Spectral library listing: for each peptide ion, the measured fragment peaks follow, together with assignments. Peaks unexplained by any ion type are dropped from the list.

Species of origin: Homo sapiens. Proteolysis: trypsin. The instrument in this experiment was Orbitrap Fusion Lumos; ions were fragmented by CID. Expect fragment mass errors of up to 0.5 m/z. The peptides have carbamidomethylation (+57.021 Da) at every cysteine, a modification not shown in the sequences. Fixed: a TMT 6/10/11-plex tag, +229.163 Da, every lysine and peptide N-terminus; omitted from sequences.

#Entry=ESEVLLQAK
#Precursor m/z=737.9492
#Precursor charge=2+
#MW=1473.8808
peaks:
575.43 (999) y3 / 900.63 (832) y6 / 787.49 (695) b5 / 729.19 (686) precursor-H2O^2+ / 674.42 (631) b4 / 688.50 (584) y4
447.31 (527) y2 / 801.60 (456) y5 / 1028.67 (390) b7 / 1116.75 (388) y8 / 376.37 (371) y1 / 1099.69 (324) b8
1029.72 (207) y7 / 359.22 (200) b1 / 558.36 (141) y3-NH3 or b3-NH3 / 331.21 (110) a1 / 1117.80 (104) y8 isotope / 576.36 (88) y3 isotope
446.29 (74) b2 / 547.47 (51) a3
END
Confidence: 99%